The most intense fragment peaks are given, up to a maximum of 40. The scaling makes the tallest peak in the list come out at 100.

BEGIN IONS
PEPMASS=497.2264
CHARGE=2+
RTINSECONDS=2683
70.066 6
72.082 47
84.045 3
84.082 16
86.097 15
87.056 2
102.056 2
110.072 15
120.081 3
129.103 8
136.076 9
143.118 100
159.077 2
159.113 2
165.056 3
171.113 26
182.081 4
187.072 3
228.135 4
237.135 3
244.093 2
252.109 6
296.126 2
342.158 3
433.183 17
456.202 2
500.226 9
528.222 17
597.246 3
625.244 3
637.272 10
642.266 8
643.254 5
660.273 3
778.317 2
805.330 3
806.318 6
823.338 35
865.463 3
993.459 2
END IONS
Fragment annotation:
| m/z | ion |
|---|---|
| 143.118 | a2 |
| 72.082 | imm. V |
| 823.338 | y7 |
| 171.113 | b2 |
| 433.183 | y3 |
| 110.072 | imm. H |
| 637.272 | y5 |
| 136.076 | imm. Y |
| 806.318 | y7-NH3 |
| 252.109 | int(HN) |
| 182.081 | y1 |
| 228.135 | b3 |
| 187.072 | int(GE) |
| 342.158 | int(GFH) |
| 84.045 | imm. E-H2O |
| 805.330 | y7-H2O |
| 120.081 | imm. F |
| 159.077 | int(GE-CO) |
| 296.126 | y2 |
| 102.056 | imm. E |
| 456.202 | int(GFHN) |
| 87.056 | imm. N |
| 244.093 | int(GEG) |
Match: AVGEGFHNY
Match confidence: 99%
Calculated monoisotopic mass: 992.4352 Da | Precursor error: +3.1 ppm | Explained intensity: 74% | Bonds covered: 6 of 8 | From protein: Stearoyl-CoA desaturase (SCD, O00767) | Protein's organism: Homo sapiens | Precursor neutral mass: 992.438 Da

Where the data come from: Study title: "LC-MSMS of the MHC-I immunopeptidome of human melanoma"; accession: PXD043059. Species of origin: Homo sapiens. There was no protease digestion in this experiment. For these measurements the instrument was orbitrap.